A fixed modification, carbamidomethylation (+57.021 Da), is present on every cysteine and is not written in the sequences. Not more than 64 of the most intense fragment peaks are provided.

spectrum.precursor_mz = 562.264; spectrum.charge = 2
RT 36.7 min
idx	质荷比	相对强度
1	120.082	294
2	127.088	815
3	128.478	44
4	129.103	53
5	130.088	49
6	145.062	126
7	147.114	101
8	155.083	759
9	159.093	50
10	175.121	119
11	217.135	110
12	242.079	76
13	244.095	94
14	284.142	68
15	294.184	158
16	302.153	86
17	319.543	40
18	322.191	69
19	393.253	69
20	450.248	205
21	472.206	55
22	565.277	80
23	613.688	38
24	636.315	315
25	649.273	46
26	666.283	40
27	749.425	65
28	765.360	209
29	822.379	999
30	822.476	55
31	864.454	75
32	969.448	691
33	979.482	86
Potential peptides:
  GPFGEADQFR [confident, 99%]
Theoretical neutral mass: 1122.5094 Da; Protein's organism: Trichoplusia ni; Measured neutral mass: 1122.513 Da; Residues the ladder does not order: G1-P2
Matched peaks:
175.12  y1
322.19  y2
450.25  y3
565.28  y4
636.32  y5
765.36  y6
822.38  y7
969.45  y8
155.08  b2
302.15  b3
284.14  b3-H2O
127.09  a2
244.10  internal-DQ
120.08  immonium F

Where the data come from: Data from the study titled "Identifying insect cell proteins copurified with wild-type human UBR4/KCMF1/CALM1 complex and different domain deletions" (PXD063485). Sample species: Trichoplusia ni. Recorded for this sample: strain: High Five cells; material: purified recombinant human UBR4/KCMF1/CALM1 complex with copurified insect proteins; extract: HisTrap affinity and size-exclusion purification. For digestion, trypsin was used. Instrument = Orbitrap Exploris 480; fragmentation = HCD.